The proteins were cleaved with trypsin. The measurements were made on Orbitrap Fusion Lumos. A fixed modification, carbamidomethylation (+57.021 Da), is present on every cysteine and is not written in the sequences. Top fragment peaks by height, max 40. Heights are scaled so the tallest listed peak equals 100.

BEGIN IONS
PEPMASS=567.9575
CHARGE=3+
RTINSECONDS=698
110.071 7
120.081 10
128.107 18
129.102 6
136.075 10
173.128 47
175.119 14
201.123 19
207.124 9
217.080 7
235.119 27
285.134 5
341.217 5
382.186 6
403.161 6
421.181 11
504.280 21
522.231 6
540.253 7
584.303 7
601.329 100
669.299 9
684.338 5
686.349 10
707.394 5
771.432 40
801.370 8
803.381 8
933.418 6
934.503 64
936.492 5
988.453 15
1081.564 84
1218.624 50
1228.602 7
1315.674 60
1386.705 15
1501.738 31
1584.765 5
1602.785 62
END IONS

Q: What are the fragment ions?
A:
immonium H: 110.071
immonium F: 120.081
immonium Y: 136.075
a2: 173.128
y1: 175.119
b2: 201.123
int(PH-CO): 207.124
int(TD): 217.080
int(PH): 235.119
int(HF): 285.134
int(PHF): 382.186
int(DAPH): 421.181
y4: 504.280
y5-NH3: 584.303
y5: 601.329
y7: 771.432
y8: 934.503
b9: 988.453
y9: 1081.564
y10: 1218.624
y11: 1315.674
y12: 1386.705
y13: 1501.738
y14-H2O: 1584.765
y14: 1602.785

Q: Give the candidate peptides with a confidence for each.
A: VTDAPHFYGLPSLER, 99%